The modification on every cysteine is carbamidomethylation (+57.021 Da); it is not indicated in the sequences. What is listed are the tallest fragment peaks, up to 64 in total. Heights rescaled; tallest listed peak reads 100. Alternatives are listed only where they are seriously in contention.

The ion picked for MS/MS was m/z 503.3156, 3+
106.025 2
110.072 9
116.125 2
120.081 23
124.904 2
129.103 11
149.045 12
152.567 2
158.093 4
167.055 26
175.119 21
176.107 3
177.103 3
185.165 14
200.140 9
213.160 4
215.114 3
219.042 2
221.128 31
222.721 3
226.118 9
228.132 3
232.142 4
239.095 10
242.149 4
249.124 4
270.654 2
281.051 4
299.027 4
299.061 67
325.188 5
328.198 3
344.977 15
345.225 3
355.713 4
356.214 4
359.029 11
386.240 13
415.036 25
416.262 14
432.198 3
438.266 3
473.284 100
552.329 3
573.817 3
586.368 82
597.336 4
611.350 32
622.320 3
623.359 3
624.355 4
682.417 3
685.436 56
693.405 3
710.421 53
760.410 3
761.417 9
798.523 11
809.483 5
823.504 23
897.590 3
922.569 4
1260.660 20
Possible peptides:
1. SGKLPQVLVIGALGR (0.99)
Calculated monoisotopic mass: 1506.9246 Da; Precursor error: +0.2 ppm; Share of listed intensity explained: 57%; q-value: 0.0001; Stretches of unproven order: S1-L4
Ion assignments: 158.093: y1-NH3; 175.119: y1; 185.165: int(VL-CO); 213.160: int(VL); 215.114: y2-NH3; 226.118: int(PQ); 232.142: y2; 242.149: b5²⁺; 325.188: int(PQV); 328.198: y3-NH3; 345.225: y3; 355.713: b7²⁺; 386.240: b4; 416.262: y4; 473.284: y5; 586.368: y6; 611.350: b6; 685.436: y7; 710.421: b7; 798.523: y8; 823.504: b8; 897.590: y9; 922.569: b9

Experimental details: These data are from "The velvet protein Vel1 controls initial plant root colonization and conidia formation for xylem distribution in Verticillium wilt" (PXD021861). Sample organism: Verticillium dahliae JR2. Recorded for this sample: strain: JR2; material: mycelium; medium: potato dextrose medium; time: 72 h growth; extract: GFP-Trap affinity pull-down. Enzymatic digestion was performed using trypsin. The measurements were made on Q Exactive HF. Charge deconvolution was applied to those fragments whose charge was readable.